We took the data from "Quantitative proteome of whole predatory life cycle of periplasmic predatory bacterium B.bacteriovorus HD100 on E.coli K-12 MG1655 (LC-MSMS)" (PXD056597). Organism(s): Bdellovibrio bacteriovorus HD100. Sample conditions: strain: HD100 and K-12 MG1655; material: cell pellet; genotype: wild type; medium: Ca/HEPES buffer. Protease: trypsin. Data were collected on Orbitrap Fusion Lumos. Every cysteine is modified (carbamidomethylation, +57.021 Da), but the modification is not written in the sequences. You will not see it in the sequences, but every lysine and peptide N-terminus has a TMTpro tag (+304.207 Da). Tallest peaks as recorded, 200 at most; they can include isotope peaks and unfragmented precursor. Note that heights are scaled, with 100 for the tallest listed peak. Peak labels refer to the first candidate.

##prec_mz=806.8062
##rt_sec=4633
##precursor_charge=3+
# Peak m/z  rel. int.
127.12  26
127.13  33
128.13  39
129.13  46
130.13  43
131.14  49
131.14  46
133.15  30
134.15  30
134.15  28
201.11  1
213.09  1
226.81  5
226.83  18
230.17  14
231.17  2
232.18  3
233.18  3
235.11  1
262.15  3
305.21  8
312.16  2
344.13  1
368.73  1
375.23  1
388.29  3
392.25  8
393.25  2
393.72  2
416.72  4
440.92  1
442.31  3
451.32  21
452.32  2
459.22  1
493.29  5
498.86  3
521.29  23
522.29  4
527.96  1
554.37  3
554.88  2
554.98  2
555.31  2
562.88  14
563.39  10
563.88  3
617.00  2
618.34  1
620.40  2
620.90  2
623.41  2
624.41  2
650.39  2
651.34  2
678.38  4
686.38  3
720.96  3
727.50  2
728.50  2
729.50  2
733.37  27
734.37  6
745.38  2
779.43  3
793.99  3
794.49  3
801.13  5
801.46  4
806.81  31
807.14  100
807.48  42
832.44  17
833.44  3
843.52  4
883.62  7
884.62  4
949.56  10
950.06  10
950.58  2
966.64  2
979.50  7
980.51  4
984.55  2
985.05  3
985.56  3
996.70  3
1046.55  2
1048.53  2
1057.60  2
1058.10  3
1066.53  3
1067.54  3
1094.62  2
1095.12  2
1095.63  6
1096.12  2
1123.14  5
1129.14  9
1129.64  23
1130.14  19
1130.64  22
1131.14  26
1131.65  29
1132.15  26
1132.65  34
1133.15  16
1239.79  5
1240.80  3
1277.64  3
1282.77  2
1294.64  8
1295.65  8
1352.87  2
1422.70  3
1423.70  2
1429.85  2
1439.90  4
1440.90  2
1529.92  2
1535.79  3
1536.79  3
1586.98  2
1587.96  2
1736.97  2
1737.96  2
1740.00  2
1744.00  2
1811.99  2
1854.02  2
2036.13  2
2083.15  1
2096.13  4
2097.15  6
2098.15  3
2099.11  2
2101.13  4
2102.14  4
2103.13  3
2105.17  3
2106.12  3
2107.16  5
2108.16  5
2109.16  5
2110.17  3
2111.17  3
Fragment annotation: y(1) 451.32; y(2) 883.62; y(2)++ 442.31; y(3) 996.70; y(3)++ 498.86; y(4)++ 562.88; y(5) 1239.79; y(5)++ 620.40; y(6) 1352.87; y(7) 1439.90; y(8) 1586.98; y(8)++ 793.99; y(9)++ 843.52; y(11)++ 949.56; b(1) 392.25; b(2) 521.29; b(3) 618.34; b(4) 733.37; b(5) 832.44; b(6) 979.50; b(7) 1066.53; b(9) 1294.64; b(10) 1422.70; b(11) 1535.79; b(12)++ 984.55; y(4)-NH3++ 554.37; b(7)-H2O 1048.53; a(2) 493.29; precursor-NH3+++ 801.13; precursor+++ 806.81; internal PD 213.09; internal FS 235.11; internal PDV 312.16; internal PDVF 459.22; whole tag 305.21; reporter ion 127.12; reporter ion 127.13; reporter ion 128.13; reporter ion 129.13; reporter ion 130.13; reporter ion 131.14; reporter ion 131.14; reporter ion 133.15; reporter ion 134.15; reporter ion 134.15; b(1) isotope 393.25; y(1) isotope 452.32; b(2) isotope 522.29; y(4)-NH3++ isotope 554.88; y(4)++ isotope 563.39; y(4)++ 2nd isotope 563.88; y(5)++ isotope 620.90; b(4) isotope 734.37; y(8)++ isotope 794.49; b(5) isotope 833.44; y(2) isotope 884.62; y(11)++ isotope 950.06; b(6) isotope 980.51; b(12)++ isotope 985.05; b(12)++ 2nd isotope 985.56; b(7) isotope 1067.54; y(5) isotope 1240.80; b(9) isotope 1295.65; b(10) isotope 1423.70; y(7) isotope 1440.90; b(11) isotope 1536.79
First choice: SEPDVFSLDQLKK
Assignment confidence: near certain
Calculated monoisotopic mass: 2417.3988 Da | Mass error: -0.8 ppm | Matched intensity: 56% | Bond coverage: 12 of 12 | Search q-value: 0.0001 | Taxon: Bdellovibrio bacteriovorus | Order not shown by the fragments: none